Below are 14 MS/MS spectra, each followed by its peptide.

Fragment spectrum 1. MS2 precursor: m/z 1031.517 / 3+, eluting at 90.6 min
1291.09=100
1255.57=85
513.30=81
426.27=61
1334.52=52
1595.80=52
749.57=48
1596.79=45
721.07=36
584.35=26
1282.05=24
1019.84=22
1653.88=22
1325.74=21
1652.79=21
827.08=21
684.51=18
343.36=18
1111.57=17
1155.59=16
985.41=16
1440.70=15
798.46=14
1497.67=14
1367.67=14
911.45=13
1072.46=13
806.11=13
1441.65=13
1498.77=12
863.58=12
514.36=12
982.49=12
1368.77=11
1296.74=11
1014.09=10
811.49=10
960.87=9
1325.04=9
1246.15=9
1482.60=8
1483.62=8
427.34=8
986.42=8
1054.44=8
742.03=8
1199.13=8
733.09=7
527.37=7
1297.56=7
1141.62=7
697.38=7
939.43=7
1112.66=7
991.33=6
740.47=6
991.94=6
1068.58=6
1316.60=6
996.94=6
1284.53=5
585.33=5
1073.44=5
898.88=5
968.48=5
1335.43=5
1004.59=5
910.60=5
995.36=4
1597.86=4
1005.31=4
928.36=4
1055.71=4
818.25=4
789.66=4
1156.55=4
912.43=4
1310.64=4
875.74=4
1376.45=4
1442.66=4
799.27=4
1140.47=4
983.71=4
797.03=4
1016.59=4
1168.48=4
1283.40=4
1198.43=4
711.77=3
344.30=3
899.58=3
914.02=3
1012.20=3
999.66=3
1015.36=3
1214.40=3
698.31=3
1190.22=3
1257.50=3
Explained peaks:
426.27  y4
513.30  y5 +S
697.38  y7 +LA
811.49  y8 +N
939.43  y9 +Q
1068.58  y10 +E
1155.59  y11 +S
1440.70  y14 +PST
721.07  y14++
1497.67  y15 +G
749.57  y15++
806.11  y16++ +L
863.58  y17++ +D
898.88  y18++ +A
343.36  b1 +[+229.1629]-L
527.37  b3 +PS
911.45  b7
982.49  b8 +A
1111.57  b9 +E
1296.74  b11 +GQ
1367.67  b12 +A
684.51  b12++
1482.60  b13 +D
1595.80  b14 +L
798.46  b14++
1652.79  b15 +G
827.08  b15++
1141.62  b21++
1291.09  b24++ +NLA
1334.52  b25++ +S
1325.04  b25-H2O++
584.35  y6 or b4
1246.15  b23-H2O++ or y25-H2O++
1255.57  y25++ or b23++
427.34  y4 isotope
514.36  y5 isotope
698.31  y7 isotope
912.43  b7 isotope
1112.66  b9 isotope
1156.55  y11 isotope
1297.56  b11 isotope
1368.77  b12 isotope
1441.65  y14 isotope
1483.62  b13 isotope
1498.77  y15 isotope
1596.79  b14 isotope
1653.88  b15 isotope
Peptide: [+229.1629]-LPSGPTEAEGQADLGPSTSEQNLASPGPR
Estimated probability: 99%
Alternatives: nothing close
Matched intensity: 75%; Precursor neutral mass: 3091.529 Da

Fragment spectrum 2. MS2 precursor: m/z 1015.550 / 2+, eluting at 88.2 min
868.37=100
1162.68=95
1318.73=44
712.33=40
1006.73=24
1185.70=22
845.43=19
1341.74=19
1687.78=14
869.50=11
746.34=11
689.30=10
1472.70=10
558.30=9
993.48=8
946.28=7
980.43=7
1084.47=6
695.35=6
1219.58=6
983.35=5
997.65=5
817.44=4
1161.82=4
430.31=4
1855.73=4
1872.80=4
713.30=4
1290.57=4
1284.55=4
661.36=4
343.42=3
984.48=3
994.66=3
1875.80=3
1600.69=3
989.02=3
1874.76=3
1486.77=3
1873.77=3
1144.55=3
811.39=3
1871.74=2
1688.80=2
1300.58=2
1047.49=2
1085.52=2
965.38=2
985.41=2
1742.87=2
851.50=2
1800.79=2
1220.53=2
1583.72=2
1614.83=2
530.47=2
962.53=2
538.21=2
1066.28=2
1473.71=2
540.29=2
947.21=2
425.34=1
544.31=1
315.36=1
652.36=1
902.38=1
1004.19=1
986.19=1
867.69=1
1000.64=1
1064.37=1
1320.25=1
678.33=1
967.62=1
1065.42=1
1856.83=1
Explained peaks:
544.31  y4
712.33  y6 +PA
811.39  y7 +V
868.37  y8 +G
983.35  y9 +D
1084.47  y10 +T
1185.70  y11 +T
1284.55  y12 +V
1341.74  y13 +G
1472.70  y14 +M
1600.69  y15 +Q
1687.78  y16 +S
430.31  b2 +[+229.1629]-LS
558.30  b3 +Q
689.30  b4 +M
746.34  b5 +G
845.43  b6 +V
1047.49  b8 +TT
1162.68  b9 +D
1219.58  b10 +G
1318.73  b11 +V
1486.77  b13 +PA
1742.87  b15 +QQ
695.35  y6-NH3
540.29  b3-H2O
1144.55  b9-H2O
1300.58  b11-H2O
661.36  a4
817.44  a6
1290.57  a11
1006.73  parent-H2O++
713.30  y6 isotope
869.50  y8 isotope
984.48  y9 isotope
1085.52  y10 isotope
1220.53  b10 isotope
1473.71  y14 isotope
1688.80  y16 isotope
Peptide: [+229.1629]-LSQMGVTTDGVPAQQLR
Estimated probability: 99%
Alternatives: nothing close
Matched intensity: 84%; Precursor neutral mass: 2029.085 Da

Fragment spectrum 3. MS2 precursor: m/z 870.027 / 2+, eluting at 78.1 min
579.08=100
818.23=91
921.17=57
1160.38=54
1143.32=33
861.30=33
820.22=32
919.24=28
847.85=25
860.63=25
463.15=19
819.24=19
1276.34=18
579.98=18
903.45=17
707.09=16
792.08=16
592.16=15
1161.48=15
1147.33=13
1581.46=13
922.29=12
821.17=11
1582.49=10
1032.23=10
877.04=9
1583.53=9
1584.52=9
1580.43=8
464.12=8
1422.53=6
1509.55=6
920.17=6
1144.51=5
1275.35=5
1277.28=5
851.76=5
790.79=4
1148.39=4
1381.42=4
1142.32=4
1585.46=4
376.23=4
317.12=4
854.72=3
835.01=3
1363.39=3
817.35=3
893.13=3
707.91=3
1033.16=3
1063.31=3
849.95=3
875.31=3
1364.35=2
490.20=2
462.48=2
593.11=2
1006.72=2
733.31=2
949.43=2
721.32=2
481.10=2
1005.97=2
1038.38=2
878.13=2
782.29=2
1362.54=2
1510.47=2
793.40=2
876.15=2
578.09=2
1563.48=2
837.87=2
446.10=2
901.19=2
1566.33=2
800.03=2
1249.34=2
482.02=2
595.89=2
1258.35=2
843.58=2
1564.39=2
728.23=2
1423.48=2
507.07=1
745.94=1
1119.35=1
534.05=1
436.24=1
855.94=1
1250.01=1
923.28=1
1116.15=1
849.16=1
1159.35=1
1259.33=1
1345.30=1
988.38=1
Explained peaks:
376.23  y1 +K[+229.1629]
949.43  y4 +SEK[+229.1629]
490.20  b2 +[+229.1629]-FI
1006.72  b6
462.48  a2
861.30  parent-H2O++
Peptide: [+229.1629]-FIWNSEK[+229.1629]K[+229.1629]
Estimated probability: 90%
Alternatives: nothing close
Matched intensity: 5%; Precursor neutral mass: 1738.039 Da

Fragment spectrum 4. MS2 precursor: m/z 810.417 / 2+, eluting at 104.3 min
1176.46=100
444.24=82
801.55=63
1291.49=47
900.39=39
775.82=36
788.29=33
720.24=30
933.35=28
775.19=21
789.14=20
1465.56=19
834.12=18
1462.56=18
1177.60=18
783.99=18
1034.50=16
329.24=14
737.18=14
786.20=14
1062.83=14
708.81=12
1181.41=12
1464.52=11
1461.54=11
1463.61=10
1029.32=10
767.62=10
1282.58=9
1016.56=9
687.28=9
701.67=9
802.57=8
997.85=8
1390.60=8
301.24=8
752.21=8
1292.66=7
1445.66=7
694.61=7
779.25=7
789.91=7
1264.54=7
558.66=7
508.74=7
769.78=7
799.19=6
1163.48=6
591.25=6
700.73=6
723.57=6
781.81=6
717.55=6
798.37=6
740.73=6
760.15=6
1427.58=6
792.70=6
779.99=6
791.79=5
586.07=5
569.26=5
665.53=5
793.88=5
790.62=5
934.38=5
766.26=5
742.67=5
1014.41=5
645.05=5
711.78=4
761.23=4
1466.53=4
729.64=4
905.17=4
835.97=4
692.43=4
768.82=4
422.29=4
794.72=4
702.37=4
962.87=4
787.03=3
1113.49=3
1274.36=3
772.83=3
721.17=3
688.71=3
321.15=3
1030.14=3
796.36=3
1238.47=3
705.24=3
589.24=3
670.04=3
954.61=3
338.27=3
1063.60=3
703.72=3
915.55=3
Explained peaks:
338.27  y2 +YR
586.07  y4 +FT
687.28  y5 +T
786.20  y6 +V
900.39  y7 +N
1029.32  y8 +E
1176.46  y9 +F
1291.49  y10 +D
329.24  b1 +[+229.1629]-V
444.24  b2 +D
591.25  b3 +F
720.24  b4 +E
834.12  b5 +N
933.35  b6 +V
1034.50  b7 +T
1181.41  b8 +F
1282.58  b9 +T
1445.66  b10 +Y
321.15  y2-NH3
569.26  y4-NH3
702.37  b4-H2O
1016.56  b7-H2O
1163.48  b8-H2O
1264.54  b9-H2O
1427.58  b10-H2O
301.24  a1
692.43  a4
801.55  parent-H2O++
721.17  b4 isotope
787.03  y6 isotope
934.38  b6 isotope
1030.14  y8 isotope
1177.60  y9 isotope
1292.66  y10 isotope
Peptide: [+229.1629]-VDFENVTFTYR
Estimated probability: 99%
Alternatives: nothing close
Matched intensity: 54%; Precursor neutral mass: 1618.819 Da

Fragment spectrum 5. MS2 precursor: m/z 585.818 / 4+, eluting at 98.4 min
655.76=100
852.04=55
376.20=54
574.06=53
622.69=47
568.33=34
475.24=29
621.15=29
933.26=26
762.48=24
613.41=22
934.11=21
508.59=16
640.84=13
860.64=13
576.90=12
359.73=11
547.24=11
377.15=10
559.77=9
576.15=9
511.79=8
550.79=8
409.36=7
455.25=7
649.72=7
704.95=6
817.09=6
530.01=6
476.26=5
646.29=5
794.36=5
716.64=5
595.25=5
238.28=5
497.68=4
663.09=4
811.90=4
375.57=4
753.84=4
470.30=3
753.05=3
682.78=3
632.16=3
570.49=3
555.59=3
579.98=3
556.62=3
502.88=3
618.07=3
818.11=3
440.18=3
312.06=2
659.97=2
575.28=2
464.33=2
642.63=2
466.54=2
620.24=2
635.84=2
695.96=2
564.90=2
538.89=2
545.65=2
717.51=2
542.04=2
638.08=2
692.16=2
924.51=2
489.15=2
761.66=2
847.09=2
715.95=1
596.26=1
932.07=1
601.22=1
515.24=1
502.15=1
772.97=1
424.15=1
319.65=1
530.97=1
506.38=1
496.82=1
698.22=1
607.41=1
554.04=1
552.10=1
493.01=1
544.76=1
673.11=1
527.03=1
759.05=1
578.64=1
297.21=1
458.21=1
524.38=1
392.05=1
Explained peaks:
376.20  y1 +K[+229.1629]
475.24  y2 +V
511.79  y6++
576.15  y7++ +E
640.84  y8++ +E
704.95  y9++ +Q
762.48  y10++ +D
508.59  y10+++
811.90  y11++ +V
860.64  y12++ +P
574.06  y12+++
621.15  b3 +[+229.1629]-DYI
359.73  b4++ +P
595.25  b8++
794.36  b11++ +ELR
852.04  b12++ +D
933.26  b13++ +Y
377.15  y1 isotope
476.26  y2 isotope
Peptide: [+229.1629]-DYIPVDQEELRDYVK[+229.1629]
Estimated probability: 99%
Alternatives: nothing close
Matched intensity: 47%; Precursor neutral mass: 2339.243 Da

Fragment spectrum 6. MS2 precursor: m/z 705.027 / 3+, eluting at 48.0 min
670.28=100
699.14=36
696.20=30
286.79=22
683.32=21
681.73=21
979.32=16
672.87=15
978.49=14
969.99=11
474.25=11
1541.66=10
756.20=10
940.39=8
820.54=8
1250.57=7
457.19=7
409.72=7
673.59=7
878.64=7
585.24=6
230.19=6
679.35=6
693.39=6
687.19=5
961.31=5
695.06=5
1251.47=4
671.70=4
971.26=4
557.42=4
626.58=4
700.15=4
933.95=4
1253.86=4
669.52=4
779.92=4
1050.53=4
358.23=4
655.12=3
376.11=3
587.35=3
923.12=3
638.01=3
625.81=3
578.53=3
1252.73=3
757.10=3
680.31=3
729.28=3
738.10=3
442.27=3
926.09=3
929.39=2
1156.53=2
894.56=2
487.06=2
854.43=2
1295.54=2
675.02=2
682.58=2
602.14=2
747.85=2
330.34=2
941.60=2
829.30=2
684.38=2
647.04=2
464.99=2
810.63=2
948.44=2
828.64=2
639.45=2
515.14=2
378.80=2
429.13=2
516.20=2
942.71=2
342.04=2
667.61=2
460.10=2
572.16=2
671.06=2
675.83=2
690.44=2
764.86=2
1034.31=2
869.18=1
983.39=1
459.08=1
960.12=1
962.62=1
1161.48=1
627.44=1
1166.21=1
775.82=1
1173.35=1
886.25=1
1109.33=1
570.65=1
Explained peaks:
286.79  y4++
687.19  y5 +D
474.25  y7++ +EM
587.35  y9++ +PE
679.35  y11++ +PS
358.23  b1 +[+229.1629]-Q
457.19  b2 +V
585.24  b3 +Q
940.39  b7
1295.54  b10 +PEE
1541.66  b12 +MD
969.99  b15++ +IQR
929.39  y7-H2O
670.28  y5-NH3 or y11-H2O++
Peptide: [+229.1629]-QVQNGPSPEEMDIQRR
Estimated probability: 99%
Alternatives: nothing close
Matched intensity: 34%; Precursor neutral mass: 2112.059 Da

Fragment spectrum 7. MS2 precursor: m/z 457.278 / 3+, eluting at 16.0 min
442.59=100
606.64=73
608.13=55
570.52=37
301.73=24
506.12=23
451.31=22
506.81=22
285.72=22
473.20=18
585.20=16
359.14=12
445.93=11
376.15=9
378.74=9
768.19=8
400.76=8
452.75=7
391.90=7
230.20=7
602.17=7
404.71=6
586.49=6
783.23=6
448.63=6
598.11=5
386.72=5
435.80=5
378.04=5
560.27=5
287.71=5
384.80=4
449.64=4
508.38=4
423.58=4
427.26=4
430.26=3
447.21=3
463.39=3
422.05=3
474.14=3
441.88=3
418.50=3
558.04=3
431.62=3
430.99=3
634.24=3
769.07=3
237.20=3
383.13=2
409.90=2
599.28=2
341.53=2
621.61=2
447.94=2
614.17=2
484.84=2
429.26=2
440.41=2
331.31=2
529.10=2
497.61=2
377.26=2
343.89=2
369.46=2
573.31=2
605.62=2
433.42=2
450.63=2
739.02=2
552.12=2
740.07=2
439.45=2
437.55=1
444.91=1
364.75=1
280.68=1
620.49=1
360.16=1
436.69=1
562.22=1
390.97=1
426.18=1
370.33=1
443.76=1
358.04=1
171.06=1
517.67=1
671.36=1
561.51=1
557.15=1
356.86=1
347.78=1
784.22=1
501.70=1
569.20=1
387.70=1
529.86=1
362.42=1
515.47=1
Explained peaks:
376.15  y1 +K[+229.1629]
473.20  y2 +P
570.52  y3 +P
285.72  y3++
768.19  y5 +PT
506.12  y7++ +SR
359.14  b1 +[+229.1629]-E
445.93  b2 +S
602.17  b3 +R
301.73  b3++
585.20  b3-NH3
451.31  parent-H2O+++
360.16  b1 isotope
377.26  y1 isotope
474.14  y2 isotope
769.07  y5 isotope
Peptide: [+229.1629]-ESRPTPPK[+229.1629]
Estimated probability: 99%
Alternatives: nothing close
Matched intensity: 31%; Precursor neutral mass: 1368.812 Da

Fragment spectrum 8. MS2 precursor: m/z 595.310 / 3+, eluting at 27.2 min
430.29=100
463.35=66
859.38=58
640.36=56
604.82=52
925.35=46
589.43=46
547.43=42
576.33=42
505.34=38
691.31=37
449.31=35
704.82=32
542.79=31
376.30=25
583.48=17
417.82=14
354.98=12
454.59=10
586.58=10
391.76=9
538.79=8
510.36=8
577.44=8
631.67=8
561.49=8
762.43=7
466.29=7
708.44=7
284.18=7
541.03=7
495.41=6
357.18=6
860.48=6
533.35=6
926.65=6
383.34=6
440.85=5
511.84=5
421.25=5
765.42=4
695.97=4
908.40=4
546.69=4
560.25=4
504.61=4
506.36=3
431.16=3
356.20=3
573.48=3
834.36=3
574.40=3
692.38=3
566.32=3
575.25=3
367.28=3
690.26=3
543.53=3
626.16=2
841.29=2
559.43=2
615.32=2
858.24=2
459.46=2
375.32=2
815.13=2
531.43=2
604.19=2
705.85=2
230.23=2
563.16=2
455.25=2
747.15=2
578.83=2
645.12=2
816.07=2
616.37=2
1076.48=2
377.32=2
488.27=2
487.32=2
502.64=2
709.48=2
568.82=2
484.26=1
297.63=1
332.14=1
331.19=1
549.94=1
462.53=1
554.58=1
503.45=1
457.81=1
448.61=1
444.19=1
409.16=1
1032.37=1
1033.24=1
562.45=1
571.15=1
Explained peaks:
376.30  y1 +K[+229.1629]
505.34  y2 +E
576.33  y3 +A
691.31  y4 +D
762.43  y5 +A
859.38  y6 +P
430.29  y6++
510.36  y7++ +C[+57.0215]
367.28  b1 +[+229.1629]-H
495.41  b2 +Q
708.44  b4 +VN
354.98  b4++
765.42  b5 +G
925.35  b6 +C[+57.0215]
463.35  b6++
511.84  b7++ +P
547.43  b8++ +A
604.82  b9++ +D
640.36  b10++ +A
704.82  b11++ +E
566.32  a3
454.59  b6-H2O++ or b6-NH3++
631.67  b10-H2O++ or b10-NH3++
589.43  parent-H2O+++
377.32  y1 isotope
506.36  y2 isotope
577.44  y3 isotope
692.38  y4 isotope
709.48  b4 isotope
860.48  y6 isotope
Peptide: [+229.1629]-HQVNGC[+57.0215]PADAEK[+229.1629]
Estimated probability: 99%
Alternatives: nothing close
Matched intensity: 71%; Precursor neutral mass: 1782.908 Da

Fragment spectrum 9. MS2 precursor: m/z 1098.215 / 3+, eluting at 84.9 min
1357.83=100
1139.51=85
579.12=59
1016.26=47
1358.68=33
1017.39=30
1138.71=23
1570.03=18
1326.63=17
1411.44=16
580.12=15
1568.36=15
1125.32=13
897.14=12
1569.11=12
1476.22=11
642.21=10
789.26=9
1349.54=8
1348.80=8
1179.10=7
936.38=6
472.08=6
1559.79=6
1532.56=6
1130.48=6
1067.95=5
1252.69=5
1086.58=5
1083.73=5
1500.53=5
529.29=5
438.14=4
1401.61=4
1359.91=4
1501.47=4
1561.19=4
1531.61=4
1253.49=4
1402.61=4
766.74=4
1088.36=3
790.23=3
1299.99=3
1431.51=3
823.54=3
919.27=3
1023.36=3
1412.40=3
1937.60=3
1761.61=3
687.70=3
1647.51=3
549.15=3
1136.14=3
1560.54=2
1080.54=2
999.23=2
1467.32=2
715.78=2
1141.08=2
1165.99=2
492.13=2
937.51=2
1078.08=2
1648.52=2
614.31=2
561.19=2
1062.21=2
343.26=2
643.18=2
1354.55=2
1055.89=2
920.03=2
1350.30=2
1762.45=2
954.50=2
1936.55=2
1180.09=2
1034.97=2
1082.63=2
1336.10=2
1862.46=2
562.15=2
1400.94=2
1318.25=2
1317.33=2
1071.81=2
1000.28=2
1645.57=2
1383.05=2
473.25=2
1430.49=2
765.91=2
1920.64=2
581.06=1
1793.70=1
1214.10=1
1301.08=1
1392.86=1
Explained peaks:
492.13  y4
579.12  y5 +S
919.27  y8 +PQD
1016.26  y9 +P
715.78  y11++ +GK[+229.1629]
1531.61  y12 +T
766.74  y12++
897.14  y14++ +FN
1055.89  y17++ +STE
1411.44  y23++
472.08  b2 +[+229.1629]-LE
529.29  b3 +G
642.21  b4 +I
789.26  b5 +F
936.38  b6 +F
1023.36  b7 +S
1500.53  b11
1647.51  b12 +F
1761.61  b13 +N
1139.51  b16++ +TGK[+229.1629]
1299.99  b19++ +PPQ
1357.83  b20++ +D
1559.79  b24++
561.19  y5-H2O
999.23  y9-NH3
1348.80  b20-H2O++
1349.54  b20-NH3++
473.25  b2 isotope
580.12  y5 isotope
643.18  b4 isotope
790.23  b5 isotope
937.51  b6 isotope
1000.28  y9-NH3 isotope
1017.39  y9 isotope
1501.47  b11 isotope
1648.52  b12 isotope
1762.45  b13 isotope
Peptide: [+229.1629]-LEGIFFSC[+57.0215]STEFNTGK[+229.1629]PPQDSPYGR
Estimated probability: 99%
Alternatives: nothing close
Matched intensity: 62%; Precursor neutral mass: 3291.623 Da

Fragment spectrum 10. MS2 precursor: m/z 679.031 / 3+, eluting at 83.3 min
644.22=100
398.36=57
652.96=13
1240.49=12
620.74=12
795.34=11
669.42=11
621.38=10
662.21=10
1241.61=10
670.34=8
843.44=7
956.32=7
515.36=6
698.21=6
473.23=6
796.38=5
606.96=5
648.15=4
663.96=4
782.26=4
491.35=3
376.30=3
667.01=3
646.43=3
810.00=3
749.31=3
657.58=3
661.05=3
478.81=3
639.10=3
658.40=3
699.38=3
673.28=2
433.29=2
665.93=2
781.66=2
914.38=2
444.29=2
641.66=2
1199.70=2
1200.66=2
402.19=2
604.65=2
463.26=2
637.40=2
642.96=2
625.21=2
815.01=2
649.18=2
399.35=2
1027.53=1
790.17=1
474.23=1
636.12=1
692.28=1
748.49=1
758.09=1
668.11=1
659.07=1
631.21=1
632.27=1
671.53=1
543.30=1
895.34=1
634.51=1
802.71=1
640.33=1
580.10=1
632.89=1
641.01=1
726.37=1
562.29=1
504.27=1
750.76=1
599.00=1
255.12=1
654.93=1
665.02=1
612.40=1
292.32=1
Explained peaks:
376.30  y1 +K[+229.1629]
473.23  y2 +P
698.21  y4 +PQ
795.34  y5 +P
398.36  y5++
491.35  y6++ +W
1240.49  b8
620.74  b8++
669.42  b9++ +P
474.23  y2 isotope
699.38  y4 isotope
796.38  y5 isotope
1241.61  b8 isotope
Peptide: [+229.1629]-NHVPDDFWPPQPK[+229.1629]
Estimated probability: 90%
Alternatives: nothing close
Matched intensity: 34%; Precursor neutral mass: 2034.071 Da

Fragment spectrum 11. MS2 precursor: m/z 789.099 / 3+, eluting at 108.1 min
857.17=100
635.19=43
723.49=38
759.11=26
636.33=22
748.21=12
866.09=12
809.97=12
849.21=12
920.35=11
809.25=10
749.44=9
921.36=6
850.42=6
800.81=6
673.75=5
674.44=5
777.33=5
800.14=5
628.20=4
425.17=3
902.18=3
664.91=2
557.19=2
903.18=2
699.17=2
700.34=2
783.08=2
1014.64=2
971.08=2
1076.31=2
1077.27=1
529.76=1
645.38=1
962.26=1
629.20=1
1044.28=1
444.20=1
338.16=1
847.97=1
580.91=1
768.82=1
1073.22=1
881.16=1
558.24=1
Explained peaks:
635.19  y5
748.21  y6 +L
849.21  y7 +T
920.35  y8 +A
557.19  b3 +[+229.1629]-TLL
628.20  b4 +A
699.17  b5 +A
673.75  b12++
723.49  b13++ +V
759.11  b14++ +A
809.25  b15++ +T
866.09  b16++ +L
664.91  b12-H2O++
857.17  b16-H2O++ or b7
783.08  parent-H2O+++
558.24  b3 isotope
629.20  b4 isotope
636.33  y5 isotope
921.36  y8 isotope
Peptide: [+229.1629]-TLLAAGTTDSEGVATLPLSYR
Estimated probability: 99%
Alternatives: nothing close
Matched intensity: 80%; Precursor neutral mass: 2364.275 Da

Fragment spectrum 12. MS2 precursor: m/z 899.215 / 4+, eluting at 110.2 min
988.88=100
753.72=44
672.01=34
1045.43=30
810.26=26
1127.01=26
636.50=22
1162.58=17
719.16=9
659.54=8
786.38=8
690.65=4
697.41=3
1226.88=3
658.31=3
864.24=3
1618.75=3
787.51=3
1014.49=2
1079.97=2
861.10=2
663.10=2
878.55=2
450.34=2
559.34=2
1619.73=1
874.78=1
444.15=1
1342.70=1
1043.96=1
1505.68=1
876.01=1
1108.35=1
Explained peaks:
719.16  y11++
988.88  y16++
659.54  y16+++
1045.43  y17++ +L
1127.01  y18++ +Y
1162.58  y19++ +A
1226.88  y20++ +E
559.34  b3 +[+229.1629]-DVD
658.31  b4 +V
786.38  b5 +Q
1014.49  b7 +ID
636.50  b9++ +QE
1342.70  b10 +A
672.01  b10++
1505.68  b11 +Y
1618.75  b12 +L
1079.97  b17++
787.51  b5 isotope
1619.73  b12 isotope
Peptide: [+229.1629]-DVDVQIDQEAYLPEEIAGGVEIYNGDRK[+229.1629]
Estimated probability: 90%
Alternatives: nothing close
Matched intensity: 75%; Precursor neutral mass: 3592.831 Da

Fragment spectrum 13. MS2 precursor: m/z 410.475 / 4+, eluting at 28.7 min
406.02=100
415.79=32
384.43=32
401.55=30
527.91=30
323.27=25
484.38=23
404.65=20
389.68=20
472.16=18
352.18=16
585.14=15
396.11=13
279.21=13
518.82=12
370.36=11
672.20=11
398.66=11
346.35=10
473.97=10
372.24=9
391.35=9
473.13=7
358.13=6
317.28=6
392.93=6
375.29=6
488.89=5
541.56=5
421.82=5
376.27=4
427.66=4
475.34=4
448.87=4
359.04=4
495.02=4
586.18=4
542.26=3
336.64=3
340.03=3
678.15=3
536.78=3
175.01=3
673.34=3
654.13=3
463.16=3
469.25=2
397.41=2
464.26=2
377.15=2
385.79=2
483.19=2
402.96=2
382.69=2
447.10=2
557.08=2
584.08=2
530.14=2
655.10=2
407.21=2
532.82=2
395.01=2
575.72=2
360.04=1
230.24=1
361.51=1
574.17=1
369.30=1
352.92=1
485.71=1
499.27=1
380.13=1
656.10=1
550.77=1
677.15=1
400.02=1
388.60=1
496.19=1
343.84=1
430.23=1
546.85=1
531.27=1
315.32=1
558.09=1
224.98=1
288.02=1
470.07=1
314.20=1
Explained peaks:
175.01  y1 +R
279.21  y4++ +RPE
372.24  y6++ +AD
415.79  y7++ +S
323.27  y8+++ +H
527.91  y9++ +S
352.18  y9+++
472.16  b2 +[+229.1629]-EL
585.14  b3 +L
518.82  y9-H2O++
484.38  b7++ or y8++
672.20  y5 or b4
406.02  parent-H2O++++
473.13  b2 isotope
586.18  b3 isotope
Peptide: [+229.1629]-ELLSHSADRPER
Estimated probability: 99%
Alternatives: nothing close
Matched intensity: 50%; Precursor neutral mass: 1637.871 Da

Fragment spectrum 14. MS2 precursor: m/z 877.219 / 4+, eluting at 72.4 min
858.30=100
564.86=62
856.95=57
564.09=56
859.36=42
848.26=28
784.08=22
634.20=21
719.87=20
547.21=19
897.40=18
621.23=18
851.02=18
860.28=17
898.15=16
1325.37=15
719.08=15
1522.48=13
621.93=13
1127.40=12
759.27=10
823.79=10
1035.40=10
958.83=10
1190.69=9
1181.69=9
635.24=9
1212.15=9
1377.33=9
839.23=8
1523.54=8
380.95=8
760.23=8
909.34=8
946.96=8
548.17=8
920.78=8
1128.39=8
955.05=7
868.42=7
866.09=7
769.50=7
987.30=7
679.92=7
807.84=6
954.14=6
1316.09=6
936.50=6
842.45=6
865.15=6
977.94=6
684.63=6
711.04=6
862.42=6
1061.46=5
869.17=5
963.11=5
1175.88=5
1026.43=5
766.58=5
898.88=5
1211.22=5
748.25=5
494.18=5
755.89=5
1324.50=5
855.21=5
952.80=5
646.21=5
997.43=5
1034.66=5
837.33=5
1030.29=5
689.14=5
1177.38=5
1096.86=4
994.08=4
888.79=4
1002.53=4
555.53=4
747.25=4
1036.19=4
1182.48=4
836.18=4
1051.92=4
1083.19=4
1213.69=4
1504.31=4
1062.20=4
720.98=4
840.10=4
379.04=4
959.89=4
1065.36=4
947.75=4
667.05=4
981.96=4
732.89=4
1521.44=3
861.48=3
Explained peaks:
547.21  y3 +GNK[+229.1629]
634.20  y4 +S
747.25  y5 +I
862.42  y6 +D
1127.40  y9 +PPA
564.09  y9++
621.23  y10++ +N
946.96  y16++
1324.50  y24++
646.21  b4
759.27  b5 +L
858.30  b6 +V
856.95  b15++
1035.40  b18++ +VQE
897.40  y15++ or b16-H2O++
548.17  y3 isotope
635.24  y4 isotope
859.36  b6 isotope
1128.39  y9 isotope
Peptide: [+229.1629]-TSEVLVPSNGTANNVVQEPVNPPADISGNK[+229.1629]
Estimated probability: 99%
Alternatives: nothing close
Matched intensity: 40%; Precursor neutral mass: 3504.847 Da

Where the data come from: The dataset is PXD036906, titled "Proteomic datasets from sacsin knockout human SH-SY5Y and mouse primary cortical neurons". Sampled organism(s): Mus musculus. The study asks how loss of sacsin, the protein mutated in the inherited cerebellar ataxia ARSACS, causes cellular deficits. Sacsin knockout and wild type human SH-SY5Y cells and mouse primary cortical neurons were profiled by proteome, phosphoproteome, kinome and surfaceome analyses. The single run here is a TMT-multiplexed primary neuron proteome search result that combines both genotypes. The proteins had been digested by trypsin. The spectra were recorded with CID fragmentation. Fragment masses are of low resolution, good to about 0.5 m/z.